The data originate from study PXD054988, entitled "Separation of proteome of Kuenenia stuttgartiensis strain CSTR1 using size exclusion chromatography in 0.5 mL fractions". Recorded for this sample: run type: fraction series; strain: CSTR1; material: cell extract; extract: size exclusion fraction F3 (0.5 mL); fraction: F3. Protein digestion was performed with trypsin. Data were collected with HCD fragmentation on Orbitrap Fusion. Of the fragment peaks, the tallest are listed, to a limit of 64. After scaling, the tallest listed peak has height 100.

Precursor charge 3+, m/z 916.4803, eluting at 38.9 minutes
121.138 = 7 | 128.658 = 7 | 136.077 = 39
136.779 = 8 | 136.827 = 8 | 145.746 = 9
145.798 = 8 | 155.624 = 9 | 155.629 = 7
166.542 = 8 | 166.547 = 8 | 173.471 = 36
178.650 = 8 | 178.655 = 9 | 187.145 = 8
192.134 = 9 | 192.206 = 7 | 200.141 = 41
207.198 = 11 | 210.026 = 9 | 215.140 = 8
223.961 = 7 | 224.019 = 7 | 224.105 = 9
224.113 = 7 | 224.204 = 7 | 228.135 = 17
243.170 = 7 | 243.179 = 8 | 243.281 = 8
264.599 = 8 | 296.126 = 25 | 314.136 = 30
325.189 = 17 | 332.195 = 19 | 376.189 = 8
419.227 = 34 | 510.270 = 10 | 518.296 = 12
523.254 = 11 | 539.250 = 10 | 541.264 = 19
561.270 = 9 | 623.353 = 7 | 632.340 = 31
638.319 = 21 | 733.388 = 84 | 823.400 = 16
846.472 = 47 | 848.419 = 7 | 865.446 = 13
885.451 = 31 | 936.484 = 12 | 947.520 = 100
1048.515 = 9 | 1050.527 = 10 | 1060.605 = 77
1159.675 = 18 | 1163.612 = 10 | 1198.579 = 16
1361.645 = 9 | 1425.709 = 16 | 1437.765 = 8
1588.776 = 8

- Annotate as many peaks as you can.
  332.20	y3
419.23	y4
518.30	y5
632.34	y6
733.39	y7
846.47	y8
947.52	y9
1060.61	y10
1159.68	y11
1437.77	y13
228.14	b2
325.19	b3
541.26	b5
638.32	b6
865.45	b8
1050.53	b10
1163.61	b11
1425.71	b13
1588.78	b14
523.25	b5-H2O
848.42	b8-NH3
200.14	a2
187.15	int IT-CO
215.14	int IT
296.13	int PSE-H2O
314.14	int PSE
376.19	int LFD
510.27	int PQVGQ
539.25	int LFDY
623.35	int PQVGQL
136.08	Y immonium

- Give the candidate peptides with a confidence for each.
  1) NLPSEPQVGQLFDYVITITNVSGQK (confidence 0.99)

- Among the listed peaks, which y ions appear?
  y3, y4, y5, y6, y7, y8, y9, y10, y11 and y13.